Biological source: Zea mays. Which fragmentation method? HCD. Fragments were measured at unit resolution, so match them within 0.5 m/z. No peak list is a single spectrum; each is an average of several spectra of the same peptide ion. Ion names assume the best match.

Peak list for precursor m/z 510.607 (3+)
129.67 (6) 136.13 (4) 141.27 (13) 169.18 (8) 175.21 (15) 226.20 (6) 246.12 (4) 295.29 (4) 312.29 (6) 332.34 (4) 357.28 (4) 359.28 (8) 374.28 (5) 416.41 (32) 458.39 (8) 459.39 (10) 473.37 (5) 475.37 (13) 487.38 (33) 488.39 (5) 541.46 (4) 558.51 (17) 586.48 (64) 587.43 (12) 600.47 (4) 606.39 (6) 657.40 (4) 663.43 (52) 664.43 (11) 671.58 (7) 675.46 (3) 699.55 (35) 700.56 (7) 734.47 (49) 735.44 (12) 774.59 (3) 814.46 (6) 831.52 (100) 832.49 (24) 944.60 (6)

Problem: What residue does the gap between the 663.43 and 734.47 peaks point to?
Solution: The distance between the peaks is 71.04, which fits the residue mass of alanine (A), 71.04.

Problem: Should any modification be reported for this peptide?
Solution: Negative.

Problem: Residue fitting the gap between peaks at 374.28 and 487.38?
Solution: Gap 113.10: leucine or isoleucine (L/I), residue mass 113.08.

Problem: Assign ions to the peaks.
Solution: 136.13 = immonium Y | 169.18 = b2-NH3 | 175.21 = y1 | 226.20 = b3-NH3 | 295.29 = y2-NH3 | 312.29 = y2 | 332.34 = y5^2 | 357.28 = b4-NH3 | 374.28 = b4 | 416.41 = y7^2 | 458.39 = y3-NH3 | 459.39 = a5 | 475.37 = y3 | 487.38 = b5 | 488.39 = b5 isotope | 558.51 = a6 | 586.48 = b6 | 587.43 = b6 isotope | 606.39 = y4 | 663.43 = y5 | 664.43 = y5 isotope | 699.55 = b7 | 700.56 = b7 isotope | 734.47 = y6 | 735.44 = y6 isotope | 814.46 = y7-NH3 | 831.52 = y7 | 832.49 = y7 isotope | 944.60 = y8

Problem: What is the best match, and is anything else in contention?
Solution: KGGMIVLPAGMYHR, 99%